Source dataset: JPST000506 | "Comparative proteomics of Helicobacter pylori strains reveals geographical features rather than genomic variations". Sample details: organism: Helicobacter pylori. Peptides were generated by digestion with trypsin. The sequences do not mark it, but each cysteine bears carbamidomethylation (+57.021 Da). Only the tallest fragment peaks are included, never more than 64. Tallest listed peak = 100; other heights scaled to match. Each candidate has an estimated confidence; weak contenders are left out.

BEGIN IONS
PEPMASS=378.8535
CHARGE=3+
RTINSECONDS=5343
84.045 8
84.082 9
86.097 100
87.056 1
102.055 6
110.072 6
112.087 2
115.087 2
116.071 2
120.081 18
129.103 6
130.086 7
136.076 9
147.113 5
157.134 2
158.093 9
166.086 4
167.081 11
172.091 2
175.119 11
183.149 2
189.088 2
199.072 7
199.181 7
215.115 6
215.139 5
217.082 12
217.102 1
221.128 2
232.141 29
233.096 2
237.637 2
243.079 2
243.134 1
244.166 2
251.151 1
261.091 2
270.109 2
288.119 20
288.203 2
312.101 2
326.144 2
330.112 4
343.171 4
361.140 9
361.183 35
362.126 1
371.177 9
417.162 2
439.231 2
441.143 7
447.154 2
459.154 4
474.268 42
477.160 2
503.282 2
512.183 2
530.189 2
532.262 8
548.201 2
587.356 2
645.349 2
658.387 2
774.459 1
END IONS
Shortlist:
#1 EMSEAILEGR, very high, 99%
PTMs: none; Calculated monoisotopic mass: 1133.5387 Da; Error: -0.0 ppm; Share of listed intensity explained: 68%; Bonds covered: 7 of 9; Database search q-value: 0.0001; Protein: Small ribosomal subunit protein uS2 (rpsB, P56009); Location: 214-223; Organism: Helicobacter pylori; Order not shown by the fragments: E1-M2, S3-E4
Interpreted peaks:
y1	175.119
y2	232.141
y3	361.183
y4	474.268
y4++	237.637
y5	587.356
y6	658.387
b2	261.091
b4	477.160
b5	548.201
y1-NH3	158.093
y2-NH3	215.115
y3-H2O	343.171
y3-H2O++	172.091
b2-H2O	243.079
b3-H2O	330.112
b4-H2O	459.154
b5-H2O	530.189
a1	102.055
a2	233.096
internal SE-CO	189.088
internal SE-H2O	199.072
internal LE-CO	215.139
internal SE	217.082
internal LE	243.134
internal SEA-H2O	270.109
internal SEA	288.119
imm E-H2O	84.045
imm L/I	86.097
imm R-NH3	112.087